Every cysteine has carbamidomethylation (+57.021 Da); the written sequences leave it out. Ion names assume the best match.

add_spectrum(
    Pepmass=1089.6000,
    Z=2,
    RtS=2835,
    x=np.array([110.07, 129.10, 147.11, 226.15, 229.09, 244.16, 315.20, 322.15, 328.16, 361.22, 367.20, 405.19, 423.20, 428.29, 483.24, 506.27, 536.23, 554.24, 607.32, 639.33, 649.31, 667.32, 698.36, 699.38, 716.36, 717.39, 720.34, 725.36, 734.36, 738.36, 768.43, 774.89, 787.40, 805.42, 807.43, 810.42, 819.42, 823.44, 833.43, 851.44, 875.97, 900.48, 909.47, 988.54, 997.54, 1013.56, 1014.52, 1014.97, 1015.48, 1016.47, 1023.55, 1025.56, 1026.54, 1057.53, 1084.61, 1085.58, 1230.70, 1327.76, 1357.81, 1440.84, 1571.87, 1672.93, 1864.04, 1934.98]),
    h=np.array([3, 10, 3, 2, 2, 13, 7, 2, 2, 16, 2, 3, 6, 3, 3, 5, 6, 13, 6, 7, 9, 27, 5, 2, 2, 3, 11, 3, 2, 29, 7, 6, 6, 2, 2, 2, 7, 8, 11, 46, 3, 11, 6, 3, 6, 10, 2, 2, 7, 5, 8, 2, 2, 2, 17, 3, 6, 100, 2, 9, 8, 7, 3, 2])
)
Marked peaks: y_1 +K at 147.11, y_2 +P at 244.16, y_3 +A at 315.20, y_4 +L at 428.29, y_12 at 1230.70, y_13 +P at 1327.76, y_14 +I at 1440.84, y_15 +M at 1571.87, y_16 +T at 1672.93, y_19(2+) +PSH at 997.54, b_5 at 506.27, b_6 +T at 607.32, b_7 +M at 738.36, b_8 +I at 851.44, b_14(2+) at 734.36, b_16(2+) +VA at 819.42, b_17(2+) +L at 875.97, y_1-H2O at 129.10, y_2-H2O at 226.15, y_19-H2O(2+) at 988.54, b_7-H2O at 720.34, b_8-H2O at 833.43, b_14-H2O(2+) at 725.36, b_15-H2O(2+) at 774.89, b_16-H2O(2+) at 810.42, a_8 at 823.44, internal-PSH at 322.15, internal-PPAT at 367.20, internal-PSHT at 423.20, internal-HTMI at 483.24, internal-PSHTM at 554.24, internal-PSHTMI at 667.32, imm H at 110.07
ID: IAPSHTMIPPATYSVALLAPK (very high)
Mods: none
Calculated monoisotopic mass: 2177.1918 Da
Precursor mass error: -2.9 ppm
Bond coverage: 12 of 20
Protein match: Biorientation of chromosomes in cell division protein 1-like 1 (BOD1L1, Q8NFC6)
Neutral mass: 2177.185 Da

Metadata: organism=Homo sapiens. Enzymatic digestion was performed using trypsin. The peptide ions were fragmented by HCD.